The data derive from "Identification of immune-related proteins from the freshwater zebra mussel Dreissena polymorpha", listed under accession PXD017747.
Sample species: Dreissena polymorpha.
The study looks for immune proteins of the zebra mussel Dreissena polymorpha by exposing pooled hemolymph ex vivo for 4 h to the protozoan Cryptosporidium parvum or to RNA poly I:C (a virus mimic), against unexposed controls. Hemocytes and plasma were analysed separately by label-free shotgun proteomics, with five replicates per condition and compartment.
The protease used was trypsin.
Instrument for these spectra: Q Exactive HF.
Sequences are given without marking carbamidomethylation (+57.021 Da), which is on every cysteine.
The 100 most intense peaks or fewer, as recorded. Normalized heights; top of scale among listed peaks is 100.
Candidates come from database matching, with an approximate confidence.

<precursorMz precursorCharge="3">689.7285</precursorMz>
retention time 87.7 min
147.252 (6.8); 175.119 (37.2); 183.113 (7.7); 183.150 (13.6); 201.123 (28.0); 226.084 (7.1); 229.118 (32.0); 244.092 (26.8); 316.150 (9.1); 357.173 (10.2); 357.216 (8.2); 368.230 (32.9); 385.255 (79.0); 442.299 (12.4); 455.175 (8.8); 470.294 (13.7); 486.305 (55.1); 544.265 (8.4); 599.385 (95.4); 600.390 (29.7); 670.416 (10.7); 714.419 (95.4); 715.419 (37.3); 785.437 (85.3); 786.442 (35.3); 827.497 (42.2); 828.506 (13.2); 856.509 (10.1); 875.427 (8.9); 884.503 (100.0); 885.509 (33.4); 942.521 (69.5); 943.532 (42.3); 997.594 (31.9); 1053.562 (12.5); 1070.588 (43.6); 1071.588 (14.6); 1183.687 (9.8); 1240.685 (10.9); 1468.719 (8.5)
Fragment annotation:
* 175.119 = y1
* 183.113 = internal IS-H2O
* 201.123 = internal IS
* 229.118 = internal LD
* 244.092 = internal QD
* 316.150 = internal DIS
* 357.216 = b3
* 368.230 = y3-NH3
* 385.255 = y3
* 470.294 = b4
* 486.305 = y4
* 599.385 = y5
* 600.390 = y5 isotope
* 670.416 = b6
* 714.419 = y6
* 715.419 = y6 isotope
* 785.437 = b7
* 786.442 = b7 isotope
* 827.497 = y7
* 828.506 = y7 isotope
* 856.509 = a8
* 884.503 = b8
* 885.509 = b8 isotope
* 942.521 = y8
* 943.532 = y8 isotope
* 997.594 = b9
* 1053.562 = y9-NH3
* 1070.588 = y9
* 1071.588 = y9 isotope
* 1183.687 = y10
* 1240.685 = b11
Assignment: KLDISLDVLQDLDLTPLR (0.99)
Chemical formula: C92H159N23O30
Theoretical neutral mass: 2066.1623 Da
Error: +0.7 ppm
Matched intensity: 93%
Bonds covered: 13 of 17
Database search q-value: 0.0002
Organism: Dreissena polymorpha
Order not fixed by the main ion series: K1-D3, S5-L6, P16-L17